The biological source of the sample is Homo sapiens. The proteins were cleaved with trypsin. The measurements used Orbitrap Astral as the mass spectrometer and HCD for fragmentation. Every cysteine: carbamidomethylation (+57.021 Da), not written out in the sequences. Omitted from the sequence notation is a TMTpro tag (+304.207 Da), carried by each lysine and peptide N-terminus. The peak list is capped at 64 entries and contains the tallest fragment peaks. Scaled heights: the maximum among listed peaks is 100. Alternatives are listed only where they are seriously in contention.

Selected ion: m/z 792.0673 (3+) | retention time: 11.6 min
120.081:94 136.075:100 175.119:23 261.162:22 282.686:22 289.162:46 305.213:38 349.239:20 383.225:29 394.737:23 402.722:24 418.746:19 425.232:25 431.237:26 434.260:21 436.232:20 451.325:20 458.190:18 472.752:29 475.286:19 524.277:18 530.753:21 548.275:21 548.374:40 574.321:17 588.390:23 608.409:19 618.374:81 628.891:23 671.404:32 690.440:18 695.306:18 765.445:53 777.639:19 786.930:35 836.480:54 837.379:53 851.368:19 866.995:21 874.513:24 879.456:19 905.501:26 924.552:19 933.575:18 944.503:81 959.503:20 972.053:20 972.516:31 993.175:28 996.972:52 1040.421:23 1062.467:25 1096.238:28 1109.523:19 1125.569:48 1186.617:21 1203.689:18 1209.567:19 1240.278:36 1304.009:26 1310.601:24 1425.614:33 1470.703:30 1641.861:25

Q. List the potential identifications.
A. ELAFALDTSEGVNQDTFGR
Conf.: 0.99
Also possible: none in contention

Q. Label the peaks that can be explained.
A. 120.081 (F immonium) | 175.119 (y1) | 305.213 (tag ion) | 434.260 (b1) | 618.374 (b3) | 765.445 (b4) | 836.480 (b5) | 837.379 (y7) | 1209.567 (y11) | 1310.601 (y12) | 1425.614 (y13)

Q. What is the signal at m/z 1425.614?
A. mz=1425.614; ion=y13; description=the last 13 residues (DTSEGVNQDTFGR), charge 1+

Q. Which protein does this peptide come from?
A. Collagen alpha-3(VI) chain (COL6A3, P12111), residues 2402 to 2420.

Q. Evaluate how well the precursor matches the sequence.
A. The calculated m/z equals 792.0664; accordingly, the error equals +1.2 ppm.